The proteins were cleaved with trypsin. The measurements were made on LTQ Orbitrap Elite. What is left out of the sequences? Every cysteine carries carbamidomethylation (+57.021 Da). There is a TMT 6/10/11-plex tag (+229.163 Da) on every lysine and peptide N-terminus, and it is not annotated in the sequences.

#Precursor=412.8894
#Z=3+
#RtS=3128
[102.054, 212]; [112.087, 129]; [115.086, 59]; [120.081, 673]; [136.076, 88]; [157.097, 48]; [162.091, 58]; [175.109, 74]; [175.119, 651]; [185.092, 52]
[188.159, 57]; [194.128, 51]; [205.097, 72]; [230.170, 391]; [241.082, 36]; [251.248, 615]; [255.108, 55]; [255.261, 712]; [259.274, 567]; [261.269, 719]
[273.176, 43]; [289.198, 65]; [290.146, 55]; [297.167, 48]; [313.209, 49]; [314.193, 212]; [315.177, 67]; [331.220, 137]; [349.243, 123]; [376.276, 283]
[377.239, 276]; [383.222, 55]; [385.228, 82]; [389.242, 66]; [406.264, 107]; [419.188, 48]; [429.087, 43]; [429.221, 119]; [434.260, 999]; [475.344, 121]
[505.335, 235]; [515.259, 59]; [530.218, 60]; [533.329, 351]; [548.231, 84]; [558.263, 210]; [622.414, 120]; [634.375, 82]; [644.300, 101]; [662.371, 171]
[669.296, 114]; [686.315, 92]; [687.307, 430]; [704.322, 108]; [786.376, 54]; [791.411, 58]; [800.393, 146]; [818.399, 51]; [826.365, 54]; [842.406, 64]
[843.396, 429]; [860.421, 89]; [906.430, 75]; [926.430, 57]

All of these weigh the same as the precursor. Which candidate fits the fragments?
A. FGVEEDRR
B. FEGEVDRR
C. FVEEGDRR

A

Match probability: 99%
Fragment annotation: 102.054 (Imm-E) | 112.087 (Imm-R-NH3) | 120.081 (Imm-F) | 157.097 (GV internal) | 175.119 (y1) | 230.170 (cleaved tag) | 313.209 (y2-H2O) | 314.193 (y2-NH3) | 331.220 (y2) | 349.243 (a1) | 377.239 (b1) | 406.264 (a2) | 429.221 (y3-NH3) | 434.260 (b2) | 505.335 (a3) | 530.218 (EEDR internal) | 533.329 (b3) | 558.263 (y4-NH3) | 634.375 (a4) | 662.371 (b4) | 686.315 (y5-H2O) | 687.307 (y5-NH3) | 786.376 (y6-NH3) | 791.411 (b5) | 842.406 (y7-H2O) | 843.396 (y7-NH3) | 860.421 (y7)